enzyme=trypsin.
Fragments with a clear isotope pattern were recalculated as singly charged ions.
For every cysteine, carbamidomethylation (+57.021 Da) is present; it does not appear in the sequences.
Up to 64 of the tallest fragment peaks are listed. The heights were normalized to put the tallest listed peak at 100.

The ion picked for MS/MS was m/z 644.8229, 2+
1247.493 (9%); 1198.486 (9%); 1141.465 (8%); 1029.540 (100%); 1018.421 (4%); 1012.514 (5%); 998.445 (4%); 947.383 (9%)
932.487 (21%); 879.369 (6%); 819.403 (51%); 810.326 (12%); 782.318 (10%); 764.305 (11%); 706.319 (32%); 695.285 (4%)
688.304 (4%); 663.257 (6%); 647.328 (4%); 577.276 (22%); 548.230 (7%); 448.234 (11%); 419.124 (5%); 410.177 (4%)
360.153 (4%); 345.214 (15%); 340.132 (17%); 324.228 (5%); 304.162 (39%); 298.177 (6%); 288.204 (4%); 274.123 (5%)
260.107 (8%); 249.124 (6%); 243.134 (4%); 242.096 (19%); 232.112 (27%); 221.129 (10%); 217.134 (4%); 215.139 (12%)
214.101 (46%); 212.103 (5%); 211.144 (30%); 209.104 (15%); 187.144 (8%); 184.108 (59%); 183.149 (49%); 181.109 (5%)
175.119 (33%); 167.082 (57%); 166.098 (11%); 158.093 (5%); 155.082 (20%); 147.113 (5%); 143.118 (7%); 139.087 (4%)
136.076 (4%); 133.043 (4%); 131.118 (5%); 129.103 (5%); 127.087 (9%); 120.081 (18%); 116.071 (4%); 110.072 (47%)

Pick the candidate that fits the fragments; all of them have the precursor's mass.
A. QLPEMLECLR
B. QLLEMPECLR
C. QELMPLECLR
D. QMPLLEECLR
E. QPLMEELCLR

Best fit: D

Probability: 99%
Fragment assignments: 1029.540 y8+ | 819.403 y6+ | 175.119 y1+ | 706.319 y5+ | 232.112 a2+ | 577.276 y4+ | 932.487 y7+ | 242.096 b2-H2O+ | 340.132 b3-NH3+ | 448.234 y3+ | 260.107 b2+ | 158.093 y1-NH3+ | 324.228 int. PLL | 419.124 int. EEC | 1012.514 y8-NH3+ | 133.043 imm. C(cam) | 288.204 y2+ | 688.304 y5-H2O+